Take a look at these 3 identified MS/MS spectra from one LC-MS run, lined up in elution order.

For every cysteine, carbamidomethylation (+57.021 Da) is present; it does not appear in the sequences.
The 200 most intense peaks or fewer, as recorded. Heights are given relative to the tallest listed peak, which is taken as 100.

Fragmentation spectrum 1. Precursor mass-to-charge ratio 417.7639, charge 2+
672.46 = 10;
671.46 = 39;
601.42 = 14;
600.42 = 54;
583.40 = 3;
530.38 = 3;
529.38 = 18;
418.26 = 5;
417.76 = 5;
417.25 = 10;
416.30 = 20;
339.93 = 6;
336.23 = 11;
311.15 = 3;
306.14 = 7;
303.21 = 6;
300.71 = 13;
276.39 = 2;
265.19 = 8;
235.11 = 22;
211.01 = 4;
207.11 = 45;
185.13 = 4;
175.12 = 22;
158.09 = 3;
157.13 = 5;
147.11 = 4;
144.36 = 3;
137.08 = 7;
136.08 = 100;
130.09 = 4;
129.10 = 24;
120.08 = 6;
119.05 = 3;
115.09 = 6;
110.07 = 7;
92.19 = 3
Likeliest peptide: YAALLKR [0.99]
Chemical formula: C39H67N11O9 | Mass error: +1.1 ppm | Residues the ladder does not order: none
Fragment assignments: Y immonium (136.08); y5 (600.42); a2 (207.11); y6 (671.46); y1 (175.12); b2 (235.11); y4 (529.38); y5 iso1 (601.42); y5^2+ (300.71); y6^2+ (336.23); y6 iso1 (672.46); y4^2+ (265.19); b3 (306.14); Y immonium iso1 (137.08); y2 (303.21); p^2+ (417.76); p^2+ iso1 (418.26); int AL-CO (157.13); int AL (185.13); y1-NH3 (158.09); y4 iso1 (530.38); y5-NH3 (583.40)

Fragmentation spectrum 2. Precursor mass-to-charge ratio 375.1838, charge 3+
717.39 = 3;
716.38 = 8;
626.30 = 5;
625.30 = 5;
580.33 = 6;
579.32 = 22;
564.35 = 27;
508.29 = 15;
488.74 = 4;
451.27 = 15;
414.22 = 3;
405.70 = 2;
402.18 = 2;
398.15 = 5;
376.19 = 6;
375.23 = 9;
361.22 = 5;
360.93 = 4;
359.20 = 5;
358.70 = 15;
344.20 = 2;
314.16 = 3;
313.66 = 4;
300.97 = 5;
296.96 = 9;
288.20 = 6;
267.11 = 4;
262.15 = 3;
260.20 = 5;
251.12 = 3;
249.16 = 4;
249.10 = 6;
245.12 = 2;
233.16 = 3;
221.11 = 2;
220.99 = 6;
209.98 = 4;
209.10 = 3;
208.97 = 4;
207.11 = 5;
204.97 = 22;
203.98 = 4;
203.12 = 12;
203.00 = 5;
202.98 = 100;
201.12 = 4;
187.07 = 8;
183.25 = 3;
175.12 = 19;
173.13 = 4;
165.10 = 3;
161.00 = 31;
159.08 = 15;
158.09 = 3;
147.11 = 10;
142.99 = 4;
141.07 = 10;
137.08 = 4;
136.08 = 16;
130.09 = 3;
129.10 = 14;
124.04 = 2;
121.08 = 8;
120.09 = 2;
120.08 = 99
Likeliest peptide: FMEHAFVSR [0.99]
Chemical formula: C51H74N14O13S | Mass error: +1.4 ppm | Residues the ladder does not order: M2-E3
Fragment assignments: F immonium (120.08); y5 (579.32); y1 (175.12); y6^2+ (358.70); y4 (508.29); F immonium iso1 (121.08); y6 (716.38); y5 iso1 (580.33); y3 (361.22); int MEH (398.15); y6^2+ iso1 (359.20); y8^2+ (488.74); y2 (262.15); y1-NH3 (158.09); y7-H2O^2+ (414.22); y6 iso1 (717.39); a2 (251.12); y3-NH3 (344.20); y2-NH3 (245.12)

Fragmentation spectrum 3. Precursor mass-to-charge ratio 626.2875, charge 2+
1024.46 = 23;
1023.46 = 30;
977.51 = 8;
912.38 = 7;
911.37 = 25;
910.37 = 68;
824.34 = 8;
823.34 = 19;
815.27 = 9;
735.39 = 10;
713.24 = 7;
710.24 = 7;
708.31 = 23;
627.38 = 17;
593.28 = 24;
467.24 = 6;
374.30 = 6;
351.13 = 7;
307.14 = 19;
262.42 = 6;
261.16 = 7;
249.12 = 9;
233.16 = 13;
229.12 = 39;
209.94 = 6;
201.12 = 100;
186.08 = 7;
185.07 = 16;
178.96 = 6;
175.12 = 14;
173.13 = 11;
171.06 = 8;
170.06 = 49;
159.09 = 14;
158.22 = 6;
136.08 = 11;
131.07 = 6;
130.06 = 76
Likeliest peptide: DLLSDDMWTR [0.99]
Chemical formula: C53H82N14O19S | Mass error: +0.2 ppm | Residues the ladder does not order: D1-L2, M7-T9
Fragment assignments: a2 (201.12); y7 (910.37); b2 (229.12); y8 (1023.46); y7 iso1 (911.37); y4 (593.28); y8 iso1 (1024.46); y5 (708.31); y6 (823.34); W immonium (159.09); y1 (175.12); y6 iso1 (824.34); y7 iso2 (912.38)

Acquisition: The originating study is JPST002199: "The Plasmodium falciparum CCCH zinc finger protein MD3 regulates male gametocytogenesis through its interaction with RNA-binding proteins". Sample details: organism: Plasmodium falciparum. For digestion, trypsin was used. Note that fragmentation was by HCD.